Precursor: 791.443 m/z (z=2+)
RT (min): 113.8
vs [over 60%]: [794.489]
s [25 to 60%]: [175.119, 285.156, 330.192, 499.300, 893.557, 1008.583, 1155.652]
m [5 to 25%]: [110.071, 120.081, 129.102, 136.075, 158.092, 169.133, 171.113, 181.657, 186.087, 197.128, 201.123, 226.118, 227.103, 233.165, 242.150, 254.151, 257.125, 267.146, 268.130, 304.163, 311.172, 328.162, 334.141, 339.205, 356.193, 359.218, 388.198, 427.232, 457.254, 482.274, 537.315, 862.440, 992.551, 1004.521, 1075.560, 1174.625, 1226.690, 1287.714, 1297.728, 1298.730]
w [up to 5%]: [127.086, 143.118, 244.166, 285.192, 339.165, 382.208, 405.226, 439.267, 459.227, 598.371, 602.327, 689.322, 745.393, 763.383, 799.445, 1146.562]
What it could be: {"NAVAAFDVPVVPGVAR": "99%"}
PTMs: none; Explained intensity: 63%; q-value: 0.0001; Protein: Biotin-dependent 3-methylcrotonyl-coenzyme A carboxylase alpha1 subunit (accA1, P9WPQ3); Location: 121-136; Species: Mycobacterium tuberculosis; Observed mass: 1580.871 Da; Residues the ladder does not order: N1-A2, P9-V10, P12-A15
Assignments: 794.489 y8, 893.557 y9, 285.156 b3, 1008.583 y10, 1155.652 y11, 499.300 y5, 175.119 y1, 1298.730 y13 M+1, 1297.728 y13, 186.087 b2, 1226.690 y12, 120.081 immonium F, 158.092 a2, 482.274 y5-NH3, 356.193 b4, 197.128 int VP, 427.232 b5, 171.113 int AV, 169.133 int VP-CO, 334.141 int AFD, 267.146 b3-H2O, 268.130 b3-NH3, 242.150 int AVA, 254.151 int VPG, 689.322 b7, 598.371 y6, 143.118 int AV-CO, 459.227 int FDVP, 339.165 b4-NH3
Looks chimeric with: APQIVAGALVAEASMR/2 at m/z 792.43, with 763.383 y7, 1004.521 y10, 1075.560 y11, 1174.625 y12, 1287.714 y13

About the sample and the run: Organism: Mycobacterium tuberculosis H37Rv. Digestion enzyme: trypsin. Acquisition was done on Orbitrap Eclipse.